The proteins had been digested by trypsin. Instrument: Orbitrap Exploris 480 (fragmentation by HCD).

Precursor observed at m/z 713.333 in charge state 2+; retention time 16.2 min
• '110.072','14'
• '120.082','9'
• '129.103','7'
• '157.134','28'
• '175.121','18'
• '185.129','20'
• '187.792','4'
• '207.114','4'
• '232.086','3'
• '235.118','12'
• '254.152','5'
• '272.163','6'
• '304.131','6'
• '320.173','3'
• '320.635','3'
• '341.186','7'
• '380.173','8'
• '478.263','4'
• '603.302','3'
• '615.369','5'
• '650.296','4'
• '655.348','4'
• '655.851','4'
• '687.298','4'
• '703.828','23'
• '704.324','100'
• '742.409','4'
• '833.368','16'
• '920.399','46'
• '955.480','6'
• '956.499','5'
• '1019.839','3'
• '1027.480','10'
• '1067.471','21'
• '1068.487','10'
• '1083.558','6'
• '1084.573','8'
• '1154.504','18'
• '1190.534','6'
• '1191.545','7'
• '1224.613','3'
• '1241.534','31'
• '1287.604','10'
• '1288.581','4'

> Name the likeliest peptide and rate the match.
ALSSFSEPSETDR - 99%

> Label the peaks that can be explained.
[(175.12, "y1"), (704.32, "y6"), (833.37, "y7"), (920.40, "y8"), (1067.47, "y9"), (1154.50, "y10"), (1241.53, "y11"), (185.13, "b2"), (272.16, "b3"), (687.30, "y6-NH3"), (254.15, "b3-H2O"), (341.19, "b4-H2O"), (157.13, "a2"), (120.08, "Imm-F")]

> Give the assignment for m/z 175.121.
m/z 175.121: y1, the last residue (R), charge 1+.

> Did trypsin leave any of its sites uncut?
No, none.